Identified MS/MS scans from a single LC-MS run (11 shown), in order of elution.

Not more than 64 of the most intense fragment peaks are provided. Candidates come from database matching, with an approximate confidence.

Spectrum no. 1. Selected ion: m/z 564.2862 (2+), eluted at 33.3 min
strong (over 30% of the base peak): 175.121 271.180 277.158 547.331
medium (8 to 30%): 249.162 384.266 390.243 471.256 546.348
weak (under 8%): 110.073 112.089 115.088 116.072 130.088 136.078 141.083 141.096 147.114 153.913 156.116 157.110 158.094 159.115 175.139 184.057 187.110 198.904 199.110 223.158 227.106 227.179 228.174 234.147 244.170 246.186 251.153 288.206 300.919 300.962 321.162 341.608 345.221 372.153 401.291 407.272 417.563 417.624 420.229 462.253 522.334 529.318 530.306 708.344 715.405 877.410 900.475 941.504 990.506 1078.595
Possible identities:
  HIENVDWSK	high
Precursor mass error: +15.2 ppm | Precursor neutral mass: 1126.558 Da
Peak labels: [(110.073, "imm(H)"), (223.158, "a2"), (251.153, "b2"), (234.147, "y2"), (877.410, "y7"), (147.114, "y1"), (420.229, "y3"), (708.344, "b6"), (990.506, "y8"), (130.088, "y1-NH3")]

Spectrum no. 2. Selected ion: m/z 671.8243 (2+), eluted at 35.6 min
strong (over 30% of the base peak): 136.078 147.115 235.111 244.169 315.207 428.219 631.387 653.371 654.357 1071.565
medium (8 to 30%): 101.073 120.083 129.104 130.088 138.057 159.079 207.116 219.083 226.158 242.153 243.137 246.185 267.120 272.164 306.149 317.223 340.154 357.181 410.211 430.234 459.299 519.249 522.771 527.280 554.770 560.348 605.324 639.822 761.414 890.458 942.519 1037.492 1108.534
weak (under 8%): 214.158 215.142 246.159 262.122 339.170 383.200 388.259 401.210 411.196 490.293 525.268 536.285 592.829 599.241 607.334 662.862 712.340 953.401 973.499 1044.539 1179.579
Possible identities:
  YAAM[Oxidation]EGVDETIK	very high
Precursor mass error: +16.2 ppm | Precursor neutral mass: 1341.634 Da
Peak labels: [(235.111, "b2"), (147.115, "y1"), (136.078, "imm(Y)"), (207.116, "a2"), (890.458, "y8"), (761.414, "y7"), (1108.534, "y10"), (129.104, "y1-H2O"), (306.149, "b3"), (130.088, "y1-NH3"), (605.324, "y5"), (554.770, "y10++"), (522.771, "y10-CH4SO++"), (1037.492, "y9"), (519.249, "y9++"), (639.822, "precursor-CH4SO++"), (1044.539, "y10-CH4SO"), (490.293, "y4"), (973.499, "y9-CH4SO"), (1179.579, "y11")]

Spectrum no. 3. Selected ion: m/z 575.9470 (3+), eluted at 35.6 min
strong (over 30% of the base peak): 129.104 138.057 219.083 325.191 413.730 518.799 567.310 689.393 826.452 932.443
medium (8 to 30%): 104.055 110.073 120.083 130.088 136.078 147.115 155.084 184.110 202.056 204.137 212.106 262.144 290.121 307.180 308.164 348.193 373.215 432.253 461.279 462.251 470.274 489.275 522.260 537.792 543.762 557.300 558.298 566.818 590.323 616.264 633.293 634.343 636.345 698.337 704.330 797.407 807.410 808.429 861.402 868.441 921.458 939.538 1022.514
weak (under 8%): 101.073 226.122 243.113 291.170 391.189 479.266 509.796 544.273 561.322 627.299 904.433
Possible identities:
  KMMNQATNGNFGGIDK	very high
Precursor mass error: +12.6 ppm | Precursor neutral mass: 1724.819 Da
Peak labels: [(129.104, "y1-H2O"), (489.275, "y5"), (147.115, "y1"), (120.083, "imm(F)"), (636.345, "y6"), (807.410, "y8"), (921.458, "y9"), (262.144, "y2"), (633.293, "b5"), (130.088, "y1-NH3"), (104.055, "imm(M)"), (704.330, "b6"), (616.264, "b5-NH3"), (432.253, "y4"), (1022.514, "y10"), (101.073, "imm(Q)"), (904.433, "y9-NH3"), (391.189, "b3")]
Likely also present: NPIHVEIGSGK (2+), giving y2 204.137, b2 212.106, y3 291.170, b3 325.191, y4 348.193, y5 461.279, b4 462.251, b5 561.322, y6 590.323, y7 689.393, y8 826.452, y9 939.538

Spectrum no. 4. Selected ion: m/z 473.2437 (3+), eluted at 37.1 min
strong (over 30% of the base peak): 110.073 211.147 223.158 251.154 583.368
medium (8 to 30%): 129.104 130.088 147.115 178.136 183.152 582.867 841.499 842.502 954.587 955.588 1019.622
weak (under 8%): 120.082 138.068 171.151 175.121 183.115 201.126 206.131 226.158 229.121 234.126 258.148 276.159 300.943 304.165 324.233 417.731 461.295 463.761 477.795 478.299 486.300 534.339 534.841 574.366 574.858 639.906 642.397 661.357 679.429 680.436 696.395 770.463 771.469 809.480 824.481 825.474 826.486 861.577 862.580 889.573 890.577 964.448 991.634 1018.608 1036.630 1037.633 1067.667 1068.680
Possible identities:
  LDPKPDGYLDER	high
Precursor mass error: +14.6 ppm | Precursor neutral mass: 1416.709 Da
Peak labels: [(964.448, "y8"), (304.165, "y2"), (201.126, "a2"), (229.121, "b2"), (175.121, "y1")]
Likely also present: HIPLIAQRPIEK (3+), giving y1 147.115, b2 251.154, y2 276.159, b4 461.295, y4 486.300, y5 642.397, y6 770.463, y7 841.499, y8 954.587, y9 1067.667

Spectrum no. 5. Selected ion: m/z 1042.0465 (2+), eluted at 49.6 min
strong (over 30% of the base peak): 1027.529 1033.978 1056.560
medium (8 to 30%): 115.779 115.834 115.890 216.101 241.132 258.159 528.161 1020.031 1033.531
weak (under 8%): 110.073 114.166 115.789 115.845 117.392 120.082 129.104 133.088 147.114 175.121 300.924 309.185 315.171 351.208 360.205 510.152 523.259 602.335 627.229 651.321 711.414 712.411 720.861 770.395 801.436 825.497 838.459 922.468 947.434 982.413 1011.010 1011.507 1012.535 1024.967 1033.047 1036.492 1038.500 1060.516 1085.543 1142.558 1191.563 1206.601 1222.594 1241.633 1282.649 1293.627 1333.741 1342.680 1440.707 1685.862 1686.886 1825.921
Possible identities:
  TRPSWITVDPEAIQENAR	high
Precursor mass error: +13.9 ppm | Precursor neutral mass: 2082.078 Da
Peak labels: [(1027.529, "y9"), (1056.560, "b9"), (1033.531, "precursor-NH3++"), (241.132, "b2-NH3"), (258.159, "b2"), (801.436, "y7"), (175.121, "y1"), (360.205, "y3"), (1241.633, "y11"), (1033.047, "precursor-H2O++"), (1142.558, "y10"), (1282.649, "b11"), (1342.680, "y12"), (1825.921, "y16")]

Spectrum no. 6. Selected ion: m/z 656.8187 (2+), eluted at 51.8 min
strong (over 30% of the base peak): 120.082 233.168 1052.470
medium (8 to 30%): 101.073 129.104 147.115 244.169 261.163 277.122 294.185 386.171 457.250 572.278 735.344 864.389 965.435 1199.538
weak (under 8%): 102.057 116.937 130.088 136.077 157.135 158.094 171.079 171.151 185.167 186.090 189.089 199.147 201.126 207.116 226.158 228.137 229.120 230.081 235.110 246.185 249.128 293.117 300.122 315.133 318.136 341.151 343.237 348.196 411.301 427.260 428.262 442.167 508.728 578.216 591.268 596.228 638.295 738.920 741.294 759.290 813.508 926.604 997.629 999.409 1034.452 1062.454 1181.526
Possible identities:
  LFSTEYDYFK	very high
Precursor mass error: +15.6 ppm | Precursor neutral mass: 1311.623 Da
Peak labels: [(233.168, "a2"), (120.082, "imm(F)"), (1052.470, "y8"), (261.163, "b2"), (457.250, "y3"), (735.344, "y5"), (965.435, "y7"), (147.115, "y1"), (864.389, "y6"), (294.185, "y2"), (1199.538, "y9"), (129.104, "y1-H2O"), (572.278, "y4"), (136.077, "imm(Y)"), (130.088, "y1-NH3"), (235.110, "internal FS"), (348.196, "b3"), (207.116, "internal FS-CO"), (300.122, "internal STE-H2O"), (1034.452, "y8-H2O"), (293.117, "internal EY"), (318.136, "internal STE"), (102.057, "imm(E)"), (442.167, "internal YDY"), (171.079, "internal ST-H2O"), (189.089, "internal ST"), (591.268, "y9-H2O++"), (1181.526, "y9-H2O")]

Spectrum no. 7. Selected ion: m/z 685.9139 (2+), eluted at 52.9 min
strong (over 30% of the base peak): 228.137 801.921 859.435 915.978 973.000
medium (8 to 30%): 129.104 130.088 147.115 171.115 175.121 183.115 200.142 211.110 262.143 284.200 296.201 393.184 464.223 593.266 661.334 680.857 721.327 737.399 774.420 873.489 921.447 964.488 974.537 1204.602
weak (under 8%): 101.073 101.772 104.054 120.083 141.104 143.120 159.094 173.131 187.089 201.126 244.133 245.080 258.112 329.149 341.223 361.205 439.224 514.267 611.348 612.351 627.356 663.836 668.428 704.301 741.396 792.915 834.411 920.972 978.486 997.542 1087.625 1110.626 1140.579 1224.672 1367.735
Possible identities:
  AVLLTVITQQER	high
Precursor mass error: +14.8 ppm | Precursor neutral mass: 1369.813 Da
Peak labels: [(974.537, "y8"), (774.420, "y6"), (284.200, "b3"), (171.115, "b2"), (661.334, "y5"), (873.489, "y7"), (175.121, "y1"), (1087.625, "y9"), (143.120, "a2"), (101.073, "imm(Q)")]
Likely also present: INIDELRPSVSIQEAMDK (3+), giving y1 147.115, b2 228.137, y2 262.143, b3 341.223, y3 393.184, y4 464.223, y5 593.266, y6 721.327, y7 834.411, y8 921.447, y11 1204.602, b11 1224.672

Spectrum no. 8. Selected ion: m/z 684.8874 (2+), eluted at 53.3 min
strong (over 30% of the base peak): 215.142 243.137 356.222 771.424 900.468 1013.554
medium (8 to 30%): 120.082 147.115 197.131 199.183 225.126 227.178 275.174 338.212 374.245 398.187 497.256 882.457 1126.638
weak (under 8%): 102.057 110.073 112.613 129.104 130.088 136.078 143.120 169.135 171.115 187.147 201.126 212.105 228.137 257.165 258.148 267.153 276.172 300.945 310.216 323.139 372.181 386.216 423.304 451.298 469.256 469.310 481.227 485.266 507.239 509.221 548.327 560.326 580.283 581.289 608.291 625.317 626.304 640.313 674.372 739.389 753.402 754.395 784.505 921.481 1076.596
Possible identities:
  ELIIEPNWVQK	very high
Precursor mass error: +11.2 ppm | Precursor neutral mass: 1367.760 Da
Peak labels: [(243.137, "b2"), (771.424, "y6"), (215.142, "a2"), (1013.554, "y8"), (900.468, "y7"), (356.222, "b3"), (199.183, "internal LI-CO"), (882.457, "y7-H2O"), (338.212, "b3-H2O"), (227.178, "internal LI"), (398.187, "internal PNW"), (225.126, "b2-H2O"), (1126.638, "y9"), (374.245, "y3"), (497.256, "internal PNWV"), (275.174, "y2"), (147.115, "y1"), (386.216, "y6++"), (560.326, "y4"), (129.104, "y1-H2O"), (258.148, "y2-NH3"), (212.105, "internal PN"), (754.395, "y6-NH3"), (625.317, "internal PNWVQ"), (451.298, "b4-H2O"), (257.165, "y2-H2O"), (674.372, "y5"), (130.088, "y1-NH3"), (102.057, "a1"), (1076.596, "b9-H2O"), (228.137, "internal VQ"), (469.310, "b4")]

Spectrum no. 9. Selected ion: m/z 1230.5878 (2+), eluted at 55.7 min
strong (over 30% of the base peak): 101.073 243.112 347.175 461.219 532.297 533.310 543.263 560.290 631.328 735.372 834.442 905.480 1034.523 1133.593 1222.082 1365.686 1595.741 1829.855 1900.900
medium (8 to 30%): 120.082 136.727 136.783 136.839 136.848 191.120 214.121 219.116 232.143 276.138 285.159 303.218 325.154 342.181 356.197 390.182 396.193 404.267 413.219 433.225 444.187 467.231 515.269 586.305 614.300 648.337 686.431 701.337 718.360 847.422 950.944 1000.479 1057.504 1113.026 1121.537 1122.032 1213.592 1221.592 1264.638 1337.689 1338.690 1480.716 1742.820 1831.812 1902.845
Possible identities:
  AFQNVASFDDTMVEAVSDETRK	very high
Precursor mass error: +13.6 ppm | Precursor neutral mass: 2459.161 Da
Peak labels: [(560.290, "b5"), (735.372, "y6"), (461.219, "b4"), (1034.523, "y9"), (905.480, "y8"), (533.310, "y4"), (243.112, "internal QN"), (1222.082, "precursor-NH3++"), (347.175, "b3"), (543.263, "b5-NH3"), (532.297, "a5"), (631.328, "b6"), (1365.686, "y12"), (1829.855, "y16"), (834.442, "y7"), (1595.741, "y14"), (1133.593, "y10"), (101.073, "imm(Q)"), (614.300, "b6-NH3"), (1480.716, "y13"), (404.267, "y3"), (342.181, "internal QNV"), (219.116, "b2"), (285.159, "internal NVA"), (1742.820, "y15"), (1122.032, "y20++ 13C"), (191.120, "a2"), (1113.026, "y20-NH3++"), (1264.638, "y11"), (648.337, "y5"), (718.360, "b7"), (276.138, "internal FQ"), (120.082, "imm(F)"), (214.121, "internal NV"), (413.219, "internal QNVA"), (1057.504, "y19++"), (433.225, "a4"), (847.422, "b8-H2O"), (1121.537, "y20++"), (701.337, "b7-NH3"), (1000.479, "y18++"), (390.182, "internal FQN"), (950.944, "y17++"), (303.218, "y2")]

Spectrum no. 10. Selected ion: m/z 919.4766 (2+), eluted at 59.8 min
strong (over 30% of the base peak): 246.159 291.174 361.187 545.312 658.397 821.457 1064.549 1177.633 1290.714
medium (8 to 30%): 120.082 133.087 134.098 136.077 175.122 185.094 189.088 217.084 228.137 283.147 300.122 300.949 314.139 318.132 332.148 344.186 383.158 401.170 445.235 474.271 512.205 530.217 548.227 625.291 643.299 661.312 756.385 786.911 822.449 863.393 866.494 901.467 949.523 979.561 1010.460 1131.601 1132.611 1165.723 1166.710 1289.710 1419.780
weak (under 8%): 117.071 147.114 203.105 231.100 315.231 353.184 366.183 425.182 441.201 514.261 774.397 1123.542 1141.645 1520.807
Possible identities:
  SETTELIDQYLALDAR	very high
Precursor mass error: +15.3 ppm | Precursor neutral mass: 1836.939 Da
Peak labels: [(1064.549, "y9"), (1177.633, "y10"), (246.159, "y2"), (1290.714, "y11"), (545.312, "y5"), (361.187, "y3"), (821.457, "y7"), (658.397, "y6"), (949.523, "y8"), (530.217, "b5-H2O"), (661.312, "b6"), (217.084, "b2"), (474.271, "y4"), (401.170, "b4-H2O"), (643.299, "b6-H2O"), (318.132, "b3"), (175.122, "y1"), (136.077, "imm(Y)"), (548.227, "b5"), (445.235, "internal TTEL"), (344.186, "internal TEL"), (185.094, "internal TT-H2O"), (300.122, "b3-H2O"), (332.148, "internal ETT"), (314.139, "internal ETT-H2O"), (756.385, "b7-H2O"), (189.088, "a2"), (231.100, "internal ET"), (774.397, "b7"), (1520.807, "y13"), (203.105, "internal TT")]

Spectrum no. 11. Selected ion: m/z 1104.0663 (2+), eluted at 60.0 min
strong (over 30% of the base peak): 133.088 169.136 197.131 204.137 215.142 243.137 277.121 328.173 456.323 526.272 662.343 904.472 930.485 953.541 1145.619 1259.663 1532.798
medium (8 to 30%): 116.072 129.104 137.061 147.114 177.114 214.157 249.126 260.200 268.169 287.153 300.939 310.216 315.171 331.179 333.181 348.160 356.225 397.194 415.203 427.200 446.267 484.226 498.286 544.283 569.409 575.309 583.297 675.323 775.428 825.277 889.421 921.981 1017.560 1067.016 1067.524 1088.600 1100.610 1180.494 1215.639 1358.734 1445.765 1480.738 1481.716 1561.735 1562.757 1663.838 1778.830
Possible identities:
  EFAPVM[Oxidation]SSVNGAIEIAELEGK	high
Precursor mass error: +16.0 ppm | Precursor neutral mass: 2206.118 Da
Peak labels: [(930.485, "y18++"), (204.137, "y2"), (277.121, "b2"), (526.272, "b5-H2O"), (249.126, "a2"), (1663.838, "y16"), (333.181, "y3"), (446.267, "y4"), (415.203, "internal APVM[Oxidation]"), (544.283, "b5"), (348.160, "b3"), (268.169, "internal APV"), (147.114, "y1"), (575.309, "y5"), (129.104, "y1-H2O"), (356.225, "internal IEI"), (315.171, "y3-H2O"), (427.200, "b4-H2O")]

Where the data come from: Sample details: material: bacterial cells; medium: meat simulation medium; time: exponential growth phase. The proteins underwent trypsin digestion. These are HCD spectra acquired on Q Exactive HF-X.